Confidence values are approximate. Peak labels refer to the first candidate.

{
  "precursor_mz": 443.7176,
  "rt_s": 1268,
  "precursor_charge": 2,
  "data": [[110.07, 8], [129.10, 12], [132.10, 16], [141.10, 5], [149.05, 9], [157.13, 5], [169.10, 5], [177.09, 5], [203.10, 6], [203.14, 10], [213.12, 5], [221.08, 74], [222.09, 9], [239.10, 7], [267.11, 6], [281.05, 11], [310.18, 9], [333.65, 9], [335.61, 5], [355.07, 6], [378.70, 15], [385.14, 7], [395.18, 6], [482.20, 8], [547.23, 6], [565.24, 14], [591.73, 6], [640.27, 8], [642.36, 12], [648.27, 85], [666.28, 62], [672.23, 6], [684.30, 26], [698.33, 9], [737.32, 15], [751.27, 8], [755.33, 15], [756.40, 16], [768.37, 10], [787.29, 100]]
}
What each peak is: 666.28 -> b7-18 | 684.30 -> b7 | 132.10 -> y1 | 737.32 -> b8-18 | 755.33 -> b8 | 565.24 -> b6-18 | 203.14 -> y2 | 333.65 -> b7-18^2 | 110.07 -> imm. H | 482.20 -> b5 | 267.11 -> b2
Proposed sequence: HEASGTTAI
Confidence: almost certain
Molecular formula: C36H59N11O15; Calculated mass: 885.4192 Da; Precursor mass error: +1.6 ppm; Intensity explained: 29%; Cleavages seen: 4 of 8; Source protein: Nuclear pore membrane glycoprotein 210 (NUP210, Q8TEM1); Protein positions: 848-856; Measured neutral mass: 885.421 Da; Stretches of unproven order: H1-E2, A3-G5

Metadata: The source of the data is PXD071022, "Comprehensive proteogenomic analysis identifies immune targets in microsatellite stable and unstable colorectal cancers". The sample was taken from Homo sapiens. No protease step here; the peptides were measured undigested. These spectra were measured on Orbitrap Ascend.